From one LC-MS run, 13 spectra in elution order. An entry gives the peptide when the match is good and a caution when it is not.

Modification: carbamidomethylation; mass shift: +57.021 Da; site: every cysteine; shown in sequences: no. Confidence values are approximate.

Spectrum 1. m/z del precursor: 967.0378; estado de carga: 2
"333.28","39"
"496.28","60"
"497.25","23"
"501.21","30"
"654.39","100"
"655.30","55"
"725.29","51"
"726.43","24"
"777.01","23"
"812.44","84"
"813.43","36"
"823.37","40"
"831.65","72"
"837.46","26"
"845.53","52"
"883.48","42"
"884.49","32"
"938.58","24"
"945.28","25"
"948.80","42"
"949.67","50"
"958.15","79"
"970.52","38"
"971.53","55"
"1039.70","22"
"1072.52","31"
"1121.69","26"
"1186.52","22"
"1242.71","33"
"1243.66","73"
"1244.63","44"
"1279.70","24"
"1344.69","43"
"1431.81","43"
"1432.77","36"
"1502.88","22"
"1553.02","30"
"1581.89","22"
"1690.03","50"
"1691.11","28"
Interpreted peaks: y8 = 837.46, y14 = 1279.70, b6 = 654.39, b11 = 1039.70, b17 = 1553.02, b17^2 = 777.01, b18 = 1690.03, b18^2 = 845.53, prec-H2O^2 = 958.15, b6 isotope = 655.30, b18 isotope = 1691.11
Match: ARELAIGGTAVGTGLNAHPK (confidence 0.90)
Modified residues: none; Formula: C83H141N27O26; Order taken from the database: A1-I6, G7-V11, T13-A17, P19-K20

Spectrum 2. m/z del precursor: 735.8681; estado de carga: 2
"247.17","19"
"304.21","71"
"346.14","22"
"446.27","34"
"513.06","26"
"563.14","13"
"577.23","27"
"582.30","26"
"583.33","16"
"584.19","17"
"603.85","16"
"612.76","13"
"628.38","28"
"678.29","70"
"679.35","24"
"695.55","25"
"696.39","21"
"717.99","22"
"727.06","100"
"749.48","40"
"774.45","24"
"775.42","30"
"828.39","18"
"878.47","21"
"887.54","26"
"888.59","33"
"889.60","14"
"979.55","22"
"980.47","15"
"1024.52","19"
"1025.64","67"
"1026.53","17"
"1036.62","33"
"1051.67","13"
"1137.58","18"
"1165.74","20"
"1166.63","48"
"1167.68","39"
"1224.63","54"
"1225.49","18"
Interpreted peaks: y4 = 446.27, y5 = 577.23, y6 = 678.29, y7 = 749.48, y8 = 878.47, y9 = 979.55, y10 = 1036.62, y11 = 1137.58, y12 = 1224.63, y12^2 = 612.76, b2 = 247.17, b10 = 1025.64, y12-H2O^2 = 603.85, b8-H2O = 775.42, prec-H2O^2 = 727.06, y6 isotope = 679.35, y9 isotope = 980.47, b10 isotope = 1026.53, y12 isotope = 1225.49
Match: FVSTGTEATMTAVR (confidence 0.99)
Modified residues: none; Formula: C62H103N17O22S; Order taken from the database: F1-V2, T11-R14

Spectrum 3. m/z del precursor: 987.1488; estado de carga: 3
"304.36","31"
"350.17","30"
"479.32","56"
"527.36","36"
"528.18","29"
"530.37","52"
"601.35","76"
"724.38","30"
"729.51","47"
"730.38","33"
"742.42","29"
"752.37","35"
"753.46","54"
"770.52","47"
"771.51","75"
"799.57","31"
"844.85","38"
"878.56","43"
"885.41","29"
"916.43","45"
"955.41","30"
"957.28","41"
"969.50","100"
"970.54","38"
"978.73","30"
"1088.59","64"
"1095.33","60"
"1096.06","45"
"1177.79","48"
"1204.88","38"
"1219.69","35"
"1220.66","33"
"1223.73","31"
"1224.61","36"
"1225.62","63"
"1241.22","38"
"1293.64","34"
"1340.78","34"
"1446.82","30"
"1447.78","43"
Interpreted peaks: y4 = 530.37, y5 = 601.35, y6 = 729.51, y9 = 1088.59, y12 = 1447.78, y12^2 = 724.38, y21^2 = 1241.22, b3 = 350.17, b4 = 479.32, b6 = 770.52, b10 = 1225.62, b6-NH3 = 753.46, a6 = 742.42, y2 or b5^2 = 304.36
Match: VLHEKYP(ox)DLNEASPFDMIDKAPEER (confidence 0.60); or VLHEKYPDLNEASPFDM(ox)IDKAPEER (confidence 0.40)
The peaks do not settle the modification site.

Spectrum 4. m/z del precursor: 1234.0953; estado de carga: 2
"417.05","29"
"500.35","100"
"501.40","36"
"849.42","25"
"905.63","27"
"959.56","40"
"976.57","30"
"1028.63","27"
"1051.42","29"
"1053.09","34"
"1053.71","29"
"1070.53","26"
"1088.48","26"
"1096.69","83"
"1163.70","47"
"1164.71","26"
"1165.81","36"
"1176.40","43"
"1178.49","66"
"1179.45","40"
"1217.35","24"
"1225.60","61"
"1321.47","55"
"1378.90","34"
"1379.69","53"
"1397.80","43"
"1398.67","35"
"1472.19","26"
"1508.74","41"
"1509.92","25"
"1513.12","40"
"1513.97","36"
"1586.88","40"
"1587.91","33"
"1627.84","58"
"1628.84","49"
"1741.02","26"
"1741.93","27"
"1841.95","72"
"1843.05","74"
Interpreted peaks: y4 = 500.35, y11 = 1163.70, y13 = 1397.80, y15 = 1627.84, y16 = 1741.02, y17 = 1841.95, b9 = 1070.53, y4 isotope = 501.40, y11 isotope = 1164.71, y13 isotope = 1398.67, y15 isotope = 1628.84, y16 isotope = 1741.93, y17 isotope = 1843.05
Match: EFSYVTLDDSFSTGSSIMPQKK (confidence 0.90)
Modified residues: none; Formula: C109H167N25O38S; Order taken from the database: E1-V5, S10-F11, S12-M18, P19-K22

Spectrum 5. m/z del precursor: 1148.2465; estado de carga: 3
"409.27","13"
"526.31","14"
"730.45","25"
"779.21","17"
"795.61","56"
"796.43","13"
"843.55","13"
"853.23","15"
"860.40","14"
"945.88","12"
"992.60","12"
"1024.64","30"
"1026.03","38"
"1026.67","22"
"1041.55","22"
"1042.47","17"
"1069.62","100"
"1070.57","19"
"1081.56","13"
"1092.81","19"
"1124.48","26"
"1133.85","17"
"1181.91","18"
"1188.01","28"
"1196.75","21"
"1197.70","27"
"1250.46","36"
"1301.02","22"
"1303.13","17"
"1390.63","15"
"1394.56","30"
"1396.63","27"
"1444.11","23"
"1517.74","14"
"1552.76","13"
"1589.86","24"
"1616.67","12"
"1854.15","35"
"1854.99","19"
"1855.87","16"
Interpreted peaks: y3 = 409.27, y6 = 730.45, y9 = 1069.62, y10 = 1197.70, y14 = 1589.86, y14^2 = 795.61, y15^2 = 853.23, y17^2 = 945.88, y21^2 = 1124.48, y22^2 = 1181.91, y23^2 = 1250.46, y24^2 = 1301.02, y29^2 = 1616.67, b7 = 843.55, b9 = 1081.56, b10 = 1196.75, b12 = 1396.63, b14 = 1552.76, b22^2 = 1188.01, b28^2 = 1517.74, y9 isotope = 1070.57
Match: IPSIFVWTHDSIGVGEDGPTHQPIEHLAAYR (confidence 0.90)
Modified residues: none; Formula: C157H232N42O46; Order taken from the database: I1-P2, S3-W7, S11-I12, G13-V14, G15-E16, G18-H21, P23-E25, H26-A28, A29-R31

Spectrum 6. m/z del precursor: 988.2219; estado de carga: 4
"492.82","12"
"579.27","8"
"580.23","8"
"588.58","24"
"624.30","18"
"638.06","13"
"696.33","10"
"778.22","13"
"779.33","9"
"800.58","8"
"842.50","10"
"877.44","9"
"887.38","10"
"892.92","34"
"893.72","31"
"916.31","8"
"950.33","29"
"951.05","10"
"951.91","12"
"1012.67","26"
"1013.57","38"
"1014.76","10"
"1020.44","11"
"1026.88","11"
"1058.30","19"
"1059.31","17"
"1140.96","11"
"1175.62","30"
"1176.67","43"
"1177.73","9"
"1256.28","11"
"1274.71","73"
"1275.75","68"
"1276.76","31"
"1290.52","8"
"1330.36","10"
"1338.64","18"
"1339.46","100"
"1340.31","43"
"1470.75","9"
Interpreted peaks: y18^2 = 950.33, y20^2 = 1058.30, y24^2 = 1290.52, y25^2 = 1338.64, y25^3 = 892.92, y28^3 = 1013.57, b8 = 842.50, b10 = 1012.67, b11 = 1175.62, b11^2 = 588.58, b12 = 1274.71, b12^2 = 638.06, b19^2 = 1026.88, b29^3 = 1020.44, b7-H2O = 696.33, b12 isotope = 1275.75
Match: GHSITSMQAVYVPADDYTDPAPATTFAHLDATTELSR (confidence 0.90)
Modified residues: none; Formula: C172H261N45O60S; Order taken from the database: G1-Q8, A14-Y17, T18-D19, P20-L29, D30-R37

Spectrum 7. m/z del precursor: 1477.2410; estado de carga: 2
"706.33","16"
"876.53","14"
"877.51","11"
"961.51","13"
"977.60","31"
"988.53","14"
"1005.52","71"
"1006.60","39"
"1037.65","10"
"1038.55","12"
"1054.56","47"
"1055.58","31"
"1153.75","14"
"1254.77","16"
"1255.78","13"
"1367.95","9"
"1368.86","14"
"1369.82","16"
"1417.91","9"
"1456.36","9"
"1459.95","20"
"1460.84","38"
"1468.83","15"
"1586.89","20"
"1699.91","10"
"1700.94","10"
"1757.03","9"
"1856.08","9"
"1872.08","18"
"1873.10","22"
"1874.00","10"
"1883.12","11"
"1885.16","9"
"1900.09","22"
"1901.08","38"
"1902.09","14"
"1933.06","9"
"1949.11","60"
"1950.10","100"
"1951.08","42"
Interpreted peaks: y9 = 1054.56, y10 = 1153.75, y11 = 1254.77, y12 = 1367.95, y18 = 1949.11, b6 = 706.33, b8 = 876.53, b9 = 1005.52, b15 = 1586.89, b16 = 1699.91, b18 = 1900.09, y9-NH3 = 1037.65, b9-NH3 = 988.53, b18-NH3 = 1883.12, a9 = 977.60, a18 = 1872.08, b9 isotope = 1006.60, y9 isotope = 1055.58, y11 isotope = 1255.78, b16 isotope = 1700.94
Match: RDAEAYLGEPVTNAVITVPAYFSDAQR (confidence 0.90)
Modified residues: none; Formula: C131H201N35O43; Order taken from the database: R1-Y6, L7-G8, P10-V15, P19-R27

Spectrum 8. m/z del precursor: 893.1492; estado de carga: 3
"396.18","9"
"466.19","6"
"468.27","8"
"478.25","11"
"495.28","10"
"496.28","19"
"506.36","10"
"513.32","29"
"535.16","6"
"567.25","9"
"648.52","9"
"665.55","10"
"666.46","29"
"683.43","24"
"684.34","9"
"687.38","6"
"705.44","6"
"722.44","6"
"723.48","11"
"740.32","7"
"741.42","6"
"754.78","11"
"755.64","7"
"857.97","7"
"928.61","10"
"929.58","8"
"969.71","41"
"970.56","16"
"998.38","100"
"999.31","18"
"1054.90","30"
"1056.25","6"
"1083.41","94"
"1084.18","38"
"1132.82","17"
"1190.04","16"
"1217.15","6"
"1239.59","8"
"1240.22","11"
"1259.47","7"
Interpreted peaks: y4 = 506.36, y13^2 = 754.78, y18^2 = 969.71, y19^2 = 998.38, y20^2 = 1054.90, y21^2 = 1083.41, y22^2 = 1132.82, y23^2 = 1190.04, y24^2 = 1239.59, b5 = 513.32, b4-H2O = 396.18, b5-H2O = 495.28, b5-NH3 = 496.28, b7-NH3 = 666.46, b8-NH3 = 723.48, b7 or b15^2 = 683.43
Match: TVVNVGIGGSDLGPVMAYEALKPYVK (confidence 0.90)
Modified residues: none; Formula: C122H197N29O36S; Order taken from the database: T1-V2, G9-G13, P14-K22, P23-K26

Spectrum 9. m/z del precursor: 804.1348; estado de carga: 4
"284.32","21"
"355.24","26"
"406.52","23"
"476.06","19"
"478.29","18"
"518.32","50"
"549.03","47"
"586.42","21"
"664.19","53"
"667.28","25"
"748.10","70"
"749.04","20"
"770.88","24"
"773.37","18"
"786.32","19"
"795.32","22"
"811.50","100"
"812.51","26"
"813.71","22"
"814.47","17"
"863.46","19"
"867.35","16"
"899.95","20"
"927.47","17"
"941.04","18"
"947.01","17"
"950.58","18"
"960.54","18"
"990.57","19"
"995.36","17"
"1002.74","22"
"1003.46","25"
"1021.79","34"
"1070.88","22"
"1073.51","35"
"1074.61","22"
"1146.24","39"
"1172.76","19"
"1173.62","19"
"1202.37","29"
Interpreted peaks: y4 = 478.29, y5 = 549.03, y6 = 664.19, y7 = 811.50, y7^2 = 406.52, y17^2 = 927.47, y19^2 = 1021.79, y20^2 = 1070.88, b3 = 284.32, b4 = 355.24, b5 = 518.32, b8 = 863.46, b9 = 960.54, b10 = 1073.51, b11 = 1172.76, b15^2 = 795.32, b23^2 = 1202.37, y14^2 or b7 = 748.10, y7 isotope = 812.51, b10 isotope = 1074.61
Match: GILAYTEDPIVSTDIMGDSHSSIFDATETK (confidence 0.90)
Modified residues: none; Formula: C139H217N33O52S; Order taken from the database: G1-L3, T6-D8, S12-T13, D14-I15, M16-I23, T27-K30

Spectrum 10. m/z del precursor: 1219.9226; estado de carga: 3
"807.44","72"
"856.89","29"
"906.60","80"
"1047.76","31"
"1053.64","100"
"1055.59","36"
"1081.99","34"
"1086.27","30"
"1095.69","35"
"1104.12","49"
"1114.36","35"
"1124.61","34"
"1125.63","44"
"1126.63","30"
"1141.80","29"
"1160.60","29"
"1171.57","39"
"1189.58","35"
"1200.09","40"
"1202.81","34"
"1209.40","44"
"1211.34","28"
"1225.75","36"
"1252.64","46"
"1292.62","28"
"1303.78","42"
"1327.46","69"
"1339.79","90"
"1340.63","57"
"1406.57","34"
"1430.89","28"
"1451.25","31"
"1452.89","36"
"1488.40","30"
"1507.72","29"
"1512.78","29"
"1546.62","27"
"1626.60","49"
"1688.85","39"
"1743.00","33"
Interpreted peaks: y7 = 807.44, y8 = 906.60, y9 = 1053.64, y10 = 1124.61, y11 = 1252.64, y12 = 1339.79, y13 = 1452.89, y21^2 = 1171.57, y27^2 = 1507.72, b31^2 = 1626.60, y12 isotope = 1340.63
Match: VIASAMANAEQTEGLRGDDLYISQAFVDEGVTMR (confidence 0.90)
Modified residues: none; Formula: C155H249N43O55S2; Order taken from the database: V1-A7, N8-E13, G14-Y21, D28-V31, T32-R34

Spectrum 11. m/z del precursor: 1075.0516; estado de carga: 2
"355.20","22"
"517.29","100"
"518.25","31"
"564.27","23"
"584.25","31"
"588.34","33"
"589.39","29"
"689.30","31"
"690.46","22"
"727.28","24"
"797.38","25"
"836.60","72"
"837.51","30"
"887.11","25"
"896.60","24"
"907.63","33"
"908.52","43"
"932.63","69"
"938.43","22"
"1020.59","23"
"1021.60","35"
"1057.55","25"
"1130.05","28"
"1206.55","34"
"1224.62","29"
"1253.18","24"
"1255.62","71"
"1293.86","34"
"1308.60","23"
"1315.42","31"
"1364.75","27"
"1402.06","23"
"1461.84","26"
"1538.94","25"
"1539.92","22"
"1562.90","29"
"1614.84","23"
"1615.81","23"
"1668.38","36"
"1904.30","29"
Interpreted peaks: y5 = 517.29, y6 = 588.34, y7 = 689.30, y8 = 836.60, y9 = 907.63, y10 = 1020.59, y11 = 1206.55, y12 = 1293.86, y14 = 1538.94, b11-H2O = 1224.62, b15-H2O = 1614.84, y5 isotope = 518.25, y8 isotope = 837.51, y14 isotope = 1539.92, b15-H2O isotope = 1615.81
Match: IIGVVENMSWLAFTAPDTGK (confidence 0.90)
Modified residues: none; Formula: C98H153N23O29S; Order taken from the database: I1-E6, N7-M8, P16-K20

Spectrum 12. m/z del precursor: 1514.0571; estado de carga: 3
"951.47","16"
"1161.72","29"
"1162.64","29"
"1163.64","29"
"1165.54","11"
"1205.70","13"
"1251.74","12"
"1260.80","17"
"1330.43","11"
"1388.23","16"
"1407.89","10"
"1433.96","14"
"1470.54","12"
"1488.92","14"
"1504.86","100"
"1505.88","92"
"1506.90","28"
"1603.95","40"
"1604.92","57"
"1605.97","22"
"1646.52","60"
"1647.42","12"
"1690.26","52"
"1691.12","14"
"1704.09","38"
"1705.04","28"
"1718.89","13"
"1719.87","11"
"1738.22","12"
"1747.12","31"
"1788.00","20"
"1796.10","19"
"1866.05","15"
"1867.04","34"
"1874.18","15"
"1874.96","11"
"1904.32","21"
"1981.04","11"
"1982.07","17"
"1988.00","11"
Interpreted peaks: y11 = 1161.72, y12 = 1260.80, y13 = 1407.89, y14 = 1504.86, y15 = 1603.95, y16 = 1718.89, y17 = 1866.05, y18 = 1981.04, y23^2 = 1330.43, b8 = 951.47, b29^2 = 1690.26, y14 isotope = 1505.88, y16 isotope = 1719.87, y18 isotope = 1982.07
Match: VDYIDESEVLSPADYANHINKWDFDVPFVCGATNLGEALR (confidence 0.90)
Modified residues: only the fixed ones; Formula: C203H299N51O66S; Order taken from the database: V1-E8, V9-N17, H18-W22, C30-R40

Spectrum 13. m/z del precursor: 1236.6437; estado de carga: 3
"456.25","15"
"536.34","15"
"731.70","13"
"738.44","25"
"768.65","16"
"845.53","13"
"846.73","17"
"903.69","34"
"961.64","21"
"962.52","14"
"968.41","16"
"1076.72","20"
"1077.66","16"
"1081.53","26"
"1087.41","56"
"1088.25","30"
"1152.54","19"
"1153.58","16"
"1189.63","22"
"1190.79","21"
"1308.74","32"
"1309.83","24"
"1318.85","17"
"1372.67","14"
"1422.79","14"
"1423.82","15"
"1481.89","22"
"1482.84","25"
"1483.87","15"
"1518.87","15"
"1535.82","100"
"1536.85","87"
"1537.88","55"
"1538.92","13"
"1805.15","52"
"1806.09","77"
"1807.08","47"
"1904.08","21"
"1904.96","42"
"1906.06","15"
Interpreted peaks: y6 = 731.70, y7 = 846.73, y8 = 961.64, y9 = 1076.72, y10 = 1189.63, y11 = 1318.85, y12 = 1481.89, y15 = 1805.15, y19^2 = 1087.41, b5 = 536.34, b7 = 738.44, b9 = 968.41, b10 = 1081.53, b11 = 1152.54, b13 = 1308.74, b14 = 1422.79, b15 = 1535.82, b15^2 = 768.65, b19 = 1904.08, b15-NH3 = 1518.87, y8 isotope = 962.52, y9 isotope = 1077.66, b11 isotope = 1153.58, b13 isotope = 1309.83, y12 isotope = 1482.84, b15 isotope = 1536.85
Match: HLDGISDDDIAGVNIPTGIPLLYELDDDFKPVIK (confidence 0.99)
Modified residues: none; Formula: C168H263N39O55; Order taken from the database: H1-I5, S6-D7, G12-V13, P16-I19, P20-L22, F29-K34

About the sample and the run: The sample was obtained from Cutibacterium granulosum DSM 20700. The digestion used trypsin. Peptides were fragmented with CID and the spectra were recorded on Orbitrap Fusion Lumos. Fragment masses are of low resolution, good to about 0.5 m/z.